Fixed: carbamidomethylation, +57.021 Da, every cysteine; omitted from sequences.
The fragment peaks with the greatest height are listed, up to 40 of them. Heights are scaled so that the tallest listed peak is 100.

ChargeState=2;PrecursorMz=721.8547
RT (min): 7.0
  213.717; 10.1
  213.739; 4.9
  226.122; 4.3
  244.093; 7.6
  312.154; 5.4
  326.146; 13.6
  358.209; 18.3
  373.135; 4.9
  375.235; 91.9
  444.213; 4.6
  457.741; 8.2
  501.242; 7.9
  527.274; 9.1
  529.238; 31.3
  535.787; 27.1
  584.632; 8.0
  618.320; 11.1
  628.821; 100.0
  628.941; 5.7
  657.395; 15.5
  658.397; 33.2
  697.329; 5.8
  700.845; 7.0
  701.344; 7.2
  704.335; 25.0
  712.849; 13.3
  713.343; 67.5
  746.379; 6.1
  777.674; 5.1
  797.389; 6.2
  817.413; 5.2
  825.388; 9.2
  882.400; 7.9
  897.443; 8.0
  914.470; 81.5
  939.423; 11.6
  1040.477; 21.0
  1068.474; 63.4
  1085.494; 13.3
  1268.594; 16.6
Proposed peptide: GEGERPAQNEK[+72.0211]R (confidence 75%) / other (confidence 25%)
Measured neutral mass: 1441.695 Da
Fragment assignments: b(3) at 244.093, y(2)-NH3 at 358.209, b(4) at 373.135, y(2) at 375.235, y(7)++ at 457.741, a(5) at 501.242, y(8)-NH3++ at 527.274, b(5) at 529.238, y(8)++ at 535.787, y(4) at 618.320, y(10)++ at 628.821, b(7) at 697.329, precursor-H2O++ at 712.849, precursor-NH3++ at 713.343, y(5) at 746.379, a(8) at 797.389, y(6) at 817.413, b(8) at 825.388, y(7)-NH3 at 897.443, y(7) at 914.470, b(9) at 939.423, a(10) at 1040.477, b(10) at 1068.474, b(11) at 1268.594

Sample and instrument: Material from Homo sapiens was analysed. Sample details: strain: HepG2; material: cells; health: hepatoblastoma; genotype: SIRT1 knockout; extract: lysine lactylation peptide enrichment (pan anti-Kla). Protease used: trypsin. MS instrument: Q Exactive HF | fragmentation: HCD.